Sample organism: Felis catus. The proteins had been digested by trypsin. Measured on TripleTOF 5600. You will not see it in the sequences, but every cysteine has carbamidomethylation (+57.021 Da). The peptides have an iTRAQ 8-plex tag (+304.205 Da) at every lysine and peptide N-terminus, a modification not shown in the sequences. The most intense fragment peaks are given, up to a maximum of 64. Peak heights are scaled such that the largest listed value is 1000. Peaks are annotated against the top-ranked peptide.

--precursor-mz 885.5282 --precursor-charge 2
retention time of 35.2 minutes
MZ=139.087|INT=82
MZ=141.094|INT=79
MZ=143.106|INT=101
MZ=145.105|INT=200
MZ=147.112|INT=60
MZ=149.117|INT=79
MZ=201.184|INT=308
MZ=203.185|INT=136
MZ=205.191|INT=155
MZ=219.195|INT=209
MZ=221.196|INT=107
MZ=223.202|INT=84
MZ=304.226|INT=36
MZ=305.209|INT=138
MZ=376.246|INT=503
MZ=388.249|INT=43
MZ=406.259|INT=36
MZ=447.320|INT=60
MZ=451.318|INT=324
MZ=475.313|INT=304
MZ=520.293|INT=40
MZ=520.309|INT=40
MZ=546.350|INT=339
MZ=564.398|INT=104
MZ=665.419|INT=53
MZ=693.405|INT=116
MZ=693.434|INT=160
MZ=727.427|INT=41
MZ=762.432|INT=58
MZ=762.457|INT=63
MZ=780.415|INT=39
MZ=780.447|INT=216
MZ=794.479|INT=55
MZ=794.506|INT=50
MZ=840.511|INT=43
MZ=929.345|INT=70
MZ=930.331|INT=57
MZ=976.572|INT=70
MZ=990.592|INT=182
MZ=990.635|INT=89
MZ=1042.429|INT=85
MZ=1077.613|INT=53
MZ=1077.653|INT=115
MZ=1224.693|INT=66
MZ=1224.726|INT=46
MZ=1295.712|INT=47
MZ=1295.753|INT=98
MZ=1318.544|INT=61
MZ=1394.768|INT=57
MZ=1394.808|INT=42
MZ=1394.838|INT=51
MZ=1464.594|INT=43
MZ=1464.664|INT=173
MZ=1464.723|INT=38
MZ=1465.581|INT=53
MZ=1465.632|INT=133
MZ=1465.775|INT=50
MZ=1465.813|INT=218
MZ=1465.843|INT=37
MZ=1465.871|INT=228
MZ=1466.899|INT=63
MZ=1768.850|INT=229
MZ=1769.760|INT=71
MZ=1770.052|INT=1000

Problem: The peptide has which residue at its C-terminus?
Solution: Lysine, symbol K.

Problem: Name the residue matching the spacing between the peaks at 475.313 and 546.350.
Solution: The distance between the peaks is 71.037, which fits the residue mass of alanine (A), 71.037.

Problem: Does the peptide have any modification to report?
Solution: No modification to report.

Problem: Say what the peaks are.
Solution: y1 +K at 451.318; y2 +L at 564.398; y4 +TE at 794.506; y6 +PV at 990.592; y7 +S at 1077.653; y8 +F at 1224.726; y9 +A at 1295.753; y10 +V at 1394.808; b1 +A at 376.246; b2 +V at 475.313; b3 +A at 546.350; b4 +F at 693.434; b5 +S at 780.447; b7 +PV at 976.572; b8 +T at 1077.613; b5-18 at 762.457; a2 at 447.320; precursor at 1770.052; tag ion at 305.209

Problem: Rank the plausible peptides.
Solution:
1) AVAFSPVTELK, 0.99

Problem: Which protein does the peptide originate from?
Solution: ATP-dependent 6-phosphofructokinase (PFKL, A0ABI7XWV2), residues 753 to 763.

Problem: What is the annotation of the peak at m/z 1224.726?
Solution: The signal at m/z 1224.726 corresponds to y8, namely the last 8 residues (FSPVTELK), charge 1+.